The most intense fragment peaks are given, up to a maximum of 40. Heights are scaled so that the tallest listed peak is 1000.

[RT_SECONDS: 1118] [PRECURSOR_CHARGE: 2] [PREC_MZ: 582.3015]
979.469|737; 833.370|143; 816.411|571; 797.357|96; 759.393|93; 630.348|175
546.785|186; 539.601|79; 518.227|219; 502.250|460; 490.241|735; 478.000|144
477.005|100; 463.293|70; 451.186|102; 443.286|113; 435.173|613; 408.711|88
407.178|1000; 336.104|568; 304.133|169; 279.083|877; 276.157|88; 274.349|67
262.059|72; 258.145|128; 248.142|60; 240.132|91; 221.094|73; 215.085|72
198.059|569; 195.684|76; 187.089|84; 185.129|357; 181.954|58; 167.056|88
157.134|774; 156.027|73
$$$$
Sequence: ALYGEKPEEK
Match probability: 99%
Elemental formula: C52H82N12O18
Error: +1.2 ppm
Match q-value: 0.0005
Peptide ends: one end was not made by the enzyme
Order not fixed by the main ion series: G4-E5, E9-K10
Ion assignments: a(2) 157.134; b(2) 185.129; YG internal 221.094; y(2)-H2O 258.145; y(2) 276.157; y(7)++ 408.711; y(8)++ 490.241; y(4) 502.250; y(9)++ 546.785; y(5) 630.348; b(7) 759.393; y(7) 816.411; y(8) 979.469

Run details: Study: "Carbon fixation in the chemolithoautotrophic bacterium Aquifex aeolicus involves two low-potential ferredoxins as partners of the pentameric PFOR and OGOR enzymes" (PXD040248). This sample is of Aquifex aeolicus origin. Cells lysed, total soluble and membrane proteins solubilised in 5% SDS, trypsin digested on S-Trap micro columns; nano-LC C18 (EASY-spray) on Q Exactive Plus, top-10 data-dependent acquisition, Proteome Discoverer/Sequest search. Cleavage enzyme: trypsin. Frag. method: HCD.